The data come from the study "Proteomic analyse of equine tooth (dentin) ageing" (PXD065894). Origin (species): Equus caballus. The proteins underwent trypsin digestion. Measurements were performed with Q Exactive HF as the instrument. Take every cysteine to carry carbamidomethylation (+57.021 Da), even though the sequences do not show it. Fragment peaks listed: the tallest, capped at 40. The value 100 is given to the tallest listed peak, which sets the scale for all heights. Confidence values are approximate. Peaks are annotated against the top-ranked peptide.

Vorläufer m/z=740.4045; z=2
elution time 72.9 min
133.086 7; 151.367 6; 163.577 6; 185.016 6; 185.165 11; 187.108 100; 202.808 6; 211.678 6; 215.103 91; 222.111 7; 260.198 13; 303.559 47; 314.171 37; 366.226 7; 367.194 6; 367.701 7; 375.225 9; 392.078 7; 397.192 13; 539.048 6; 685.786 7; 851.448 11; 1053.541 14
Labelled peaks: 260.198 y2 +IK | 375.225 y3 +D | 851.448 y7 | 1053.541 y9 +TT | 215.103 b2 +DV | 314.171 b3 +V | 367.194 y6-17^2+ | 187.108 a2
Ranked matches:
1. DVVLTTTFLDDIK (0.99)
Modified residues: none | Monoisotopic mass: 1478.7868 Da | Precursor mass error: +5.1 ppm | Explained intensity: 66% | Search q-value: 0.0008 | Protein match: Complement component C9 (C9, P48770) | Order not shown by the fragments: D1-V2, T7-D10, I12-K13